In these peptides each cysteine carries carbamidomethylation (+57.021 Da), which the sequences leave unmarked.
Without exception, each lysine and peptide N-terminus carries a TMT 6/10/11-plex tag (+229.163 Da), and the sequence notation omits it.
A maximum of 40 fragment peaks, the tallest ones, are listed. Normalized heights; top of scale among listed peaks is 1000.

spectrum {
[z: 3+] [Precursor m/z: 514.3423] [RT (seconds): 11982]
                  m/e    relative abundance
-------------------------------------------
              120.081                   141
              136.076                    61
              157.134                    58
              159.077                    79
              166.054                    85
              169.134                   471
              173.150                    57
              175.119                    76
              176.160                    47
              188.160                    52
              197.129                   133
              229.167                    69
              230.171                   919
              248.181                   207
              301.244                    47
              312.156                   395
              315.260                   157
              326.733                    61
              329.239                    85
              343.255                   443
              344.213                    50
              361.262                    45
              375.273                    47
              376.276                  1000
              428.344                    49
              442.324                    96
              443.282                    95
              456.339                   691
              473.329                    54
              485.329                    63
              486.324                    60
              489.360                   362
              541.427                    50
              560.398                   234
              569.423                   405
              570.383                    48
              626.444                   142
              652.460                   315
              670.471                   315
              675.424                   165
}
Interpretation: ILITPVDALK (almost certain, 99%)
Error: +2.9 ppm; Bond coverage: 8 of 9; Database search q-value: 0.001
Matched peaks:
y1: 376.276
whole tag: 230.171
b2: 456.339
PV-CO internal: 169.134
b1: 343.255
b3: 569.423
PVD internal: 312.156
y2: 489.360
b4-H2O: 652.460
b4: 670.471
y3: 560.398
y4: 675.424
a1: 315.260
PV internal: 197.129
a3: 541.427
a2: 428.344

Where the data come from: Species sampled: Emiliania huxleyi. Enzymatic digestion was performed using trypsin. Fragmentation by HCD; spectra measured on Q Exactive HF.